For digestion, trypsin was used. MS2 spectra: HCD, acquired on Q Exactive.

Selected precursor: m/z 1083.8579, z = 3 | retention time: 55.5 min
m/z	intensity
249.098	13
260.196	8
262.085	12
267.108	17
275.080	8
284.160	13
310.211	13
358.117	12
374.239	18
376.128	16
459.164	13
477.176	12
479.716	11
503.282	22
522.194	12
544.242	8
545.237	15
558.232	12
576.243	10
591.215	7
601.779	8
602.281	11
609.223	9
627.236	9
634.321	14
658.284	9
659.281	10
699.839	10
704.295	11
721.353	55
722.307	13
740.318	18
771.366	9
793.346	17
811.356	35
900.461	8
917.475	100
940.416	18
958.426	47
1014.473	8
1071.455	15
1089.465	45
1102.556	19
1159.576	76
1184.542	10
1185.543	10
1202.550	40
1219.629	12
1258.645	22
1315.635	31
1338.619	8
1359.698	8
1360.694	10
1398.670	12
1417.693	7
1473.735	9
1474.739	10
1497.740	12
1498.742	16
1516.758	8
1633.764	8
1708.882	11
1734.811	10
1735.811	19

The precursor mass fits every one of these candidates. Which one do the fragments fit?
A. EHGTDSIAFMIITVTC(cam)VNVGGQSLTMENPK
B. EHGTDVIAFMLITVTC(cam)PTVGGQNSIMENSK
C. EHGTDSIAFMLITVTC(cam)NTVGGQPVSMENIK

Candidate C.

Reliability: 99%
Peaks accounted for:
917.48 → y(8)
1159.58 → y(11)
721.35 → y(6)
958.43 → b(9)
1089.47 → b(10)
1202.55 → b(11)
811.36 → b(8)
1315.64 → b(12)
1258.65 → y(12)
503.28 → y(4)
1102.56 → y(10)
1735.81 → y(16) iso1
374.24 → y(3)
940.42 → b(9)-H2O
740.32 → b(7)
793.35 → b(8)-H2O
267.11 → b(2)
1498.74 → b(14)-H2O iso1
376.13 → int TC(cam)N
1071.46 → b(10)-H2O
545.24 → b(10)^2
634.32 → y(5)
722.31 → b(7)-H2O
284.16 → int PVS
249.10 → b(2)-H2O
522.19 → b(5)-H2O
358.12 → int TC(cam)N-H2O
477.18 → int TC(cam)NT
262.09 → int TC(cam)
1398.67 → b(13)-H2O
1497.74 → b(14)-H2O
602.28 → b(11)^2 iso1
479.72 → b(9)^2
1185.54 → b(11)-H2O iso1
1184.54 → b(11)-H2O
1474.74 → y(14) iso1
699.84 → b(13)-H2O^2
1360.69 → y(13) iso1
1734.81 → y(16)
658.28 → int PVSMEN
609.22 → b(6)-H2O
627.24 → b(6)
1473.74 → y(14)
1359.70 → y(13)
601.78 → b(11)^2
260.20 → y(2)
275.08 → int C(cam)N
1633.76 → y(15)
544.24 → int PVSME